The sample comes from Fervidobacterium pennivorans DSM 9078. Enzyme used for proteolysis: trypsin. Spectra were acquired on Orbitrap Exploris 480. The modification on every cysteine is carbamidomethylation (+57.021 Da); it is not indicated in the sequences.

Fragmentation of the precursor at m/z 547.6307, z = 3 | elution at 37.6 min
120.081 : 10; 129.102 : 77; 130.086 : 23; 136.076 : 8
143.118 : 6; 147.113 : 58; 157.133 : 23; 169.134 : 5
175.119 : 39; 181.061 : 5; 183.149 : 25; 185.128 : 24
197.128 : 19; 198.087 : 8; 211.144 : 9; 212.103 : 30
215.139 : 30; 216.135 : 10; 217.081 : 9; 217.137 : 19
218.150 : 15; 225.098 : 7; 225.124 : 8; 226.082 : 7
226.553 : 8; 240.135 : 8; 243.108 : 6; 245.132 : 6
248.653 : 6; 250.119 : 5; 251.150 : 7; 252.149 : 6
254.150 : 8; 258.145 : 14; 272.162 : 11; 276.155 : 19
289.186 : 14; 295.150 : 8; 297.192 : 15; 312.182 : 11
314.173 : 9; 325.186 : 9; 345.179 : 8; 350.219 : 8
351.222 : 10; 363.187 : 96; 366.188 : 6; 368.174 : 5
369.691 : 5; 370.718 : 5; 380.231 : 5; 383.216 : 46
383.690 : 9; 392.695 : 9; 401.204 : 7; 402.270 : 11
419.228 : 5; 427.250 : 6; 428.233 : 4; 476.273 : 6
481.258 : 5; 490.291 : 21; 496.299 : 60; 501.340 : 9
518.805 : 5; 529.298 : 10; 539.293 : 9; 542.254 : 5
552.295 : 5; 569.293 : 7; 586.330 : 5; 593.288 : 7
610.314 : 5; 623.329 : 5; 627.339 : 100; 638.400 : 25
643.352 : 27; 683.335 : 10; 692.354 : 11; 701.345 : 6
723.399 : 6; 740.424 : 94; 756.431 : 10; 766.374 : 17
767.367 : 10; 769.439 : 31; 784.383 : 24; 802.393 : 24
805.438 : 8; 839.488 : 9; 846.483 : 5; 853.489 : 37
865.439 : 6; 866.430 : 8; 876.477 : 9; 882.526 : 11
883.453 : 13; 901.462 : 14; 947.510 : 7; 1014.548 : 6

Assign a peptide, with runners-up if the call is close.
ELSKENTVIMIAHR - 99%

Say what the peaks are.
627.339 y5 | 740.424 y6 | 496.299 y4 | 383.216 y3 | 175.119 y1 | 215.139 a2 | 784.383 b7-H2O | 802.393 b7 | 901.462 b8 | 883.453 b8-H2O | 312.182 y2 | 683.335 b6-H2O | 839.488 y7 | 314.173 y5++ | 392.695 b7-H2O++ | 295.150 y2-NH3 | 345.179 internal SKE | 225.124 b2-H2O | 569.293 b5-H2O | 701.345 b6 | 723.399 y6-NH3 | 366.188 y3-NH3 | 248.653 y4++ | 1014.548 b9 | 370.718 y6++ | 610.314 y5-NH3

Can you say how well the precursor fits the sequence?
-0.8 ppm, based on a calculated m/z of 547.6311.